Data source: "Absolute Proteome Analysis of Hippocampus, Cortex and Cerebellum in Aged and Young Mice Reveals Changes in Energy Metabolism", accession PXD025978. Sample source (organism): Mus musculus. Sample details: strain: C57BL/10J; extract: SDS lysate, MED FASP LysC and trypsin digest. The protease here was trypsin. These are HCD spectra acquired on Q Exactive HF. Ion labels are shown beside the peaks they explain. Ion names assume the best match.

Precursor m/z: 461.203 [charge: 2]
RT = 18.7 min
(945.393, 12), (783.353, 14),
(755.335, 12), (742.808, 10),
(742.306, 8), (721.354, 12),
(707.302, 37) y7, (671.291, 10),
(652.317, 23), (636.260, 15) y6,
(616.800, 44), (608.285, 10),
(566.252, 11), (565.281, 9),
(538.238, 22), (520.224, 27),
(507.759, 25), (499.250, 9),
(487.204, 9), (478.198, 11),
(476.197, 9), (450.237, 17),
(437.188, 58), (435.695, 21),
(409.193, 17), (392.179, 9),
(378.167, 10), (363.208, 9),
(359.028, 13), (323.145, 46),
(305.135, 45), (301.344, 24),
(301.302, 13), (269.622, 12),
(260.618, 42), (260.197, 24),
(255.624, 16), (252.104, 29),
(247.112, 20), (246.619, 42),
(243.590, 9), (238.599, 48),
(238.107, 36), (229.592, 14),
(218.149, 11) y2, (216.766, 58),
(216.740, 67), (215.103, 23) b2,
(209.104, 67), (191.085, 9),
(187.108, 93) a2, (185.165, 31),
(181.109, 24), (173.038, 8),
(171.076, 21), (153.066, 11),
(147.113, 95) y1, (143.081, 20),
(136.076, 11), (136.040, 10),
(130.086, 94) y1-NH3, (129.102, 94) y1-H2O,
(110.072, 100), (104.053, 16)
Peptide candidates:
* DVAGCEEAK - 95%
Modifications: none; Elemental formula: C36H60N10O16S; Matched intensity: 26%; Backbone bonds with an ion: 4 of 8; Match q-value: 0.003
Looks chimeric with: HANNTASMHRAAESCIK (4+), giving 209.104 is b2; 260.197 is y2; 323.145 is b3; 363.208 is y3; 437.188 is b4; 450.237 is y4; 538.238 is b5; 721.354 is y7